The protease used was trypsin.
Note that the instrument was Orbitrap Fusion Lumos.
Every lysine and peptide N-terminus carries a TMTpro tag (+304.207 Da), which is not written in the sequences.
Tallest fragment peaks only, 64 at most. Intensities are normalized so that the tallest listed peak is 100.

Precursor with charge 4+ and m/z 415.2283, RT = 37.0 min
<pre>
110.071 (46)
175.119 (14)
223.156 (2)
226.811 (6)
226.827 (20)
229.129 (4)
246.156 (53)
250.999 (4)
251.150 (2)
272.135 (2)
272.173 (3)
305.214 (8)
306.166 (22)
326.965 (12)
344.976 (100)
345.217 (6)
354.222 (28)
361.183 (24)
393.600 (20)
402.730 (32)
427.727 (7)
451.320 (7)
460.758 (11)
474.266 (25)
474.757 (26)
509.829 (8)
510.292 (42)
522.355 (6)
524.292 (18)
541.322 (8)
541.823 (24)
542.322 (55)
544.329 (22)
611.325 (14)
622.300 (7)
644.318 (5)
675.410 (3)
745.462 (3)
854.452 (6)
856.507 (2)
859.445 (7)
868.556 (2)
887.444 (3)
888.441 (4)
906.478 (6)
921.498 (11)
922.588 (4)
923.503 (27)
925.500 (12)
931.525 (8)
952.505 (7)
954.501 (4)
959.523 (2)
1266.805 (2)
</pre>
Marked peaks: 175.12 y1 | 246.16 y2 | 361.18 y3 | 474.27 y4 | 611.33 y5 | 306.17 y5^2 | 854.45 y8 | 427.73 y8^2 | 345.22 b3^2 | 402.73 b4^2 | 474.76 b6^2 | 524.29 b7^2 | 229.13 y2-NH3 | 110.07 imm H | 305.21 tag ion
Leading candidate: VERN[Deamidated]GSVHIDAR
How sure: confident
Lower-ranked matches: none found
Modifications: deamidation on N4; Share of listed intensity explained: 38%; Bond coverage: 8 of 11; Neutral mass: 1656.884 Da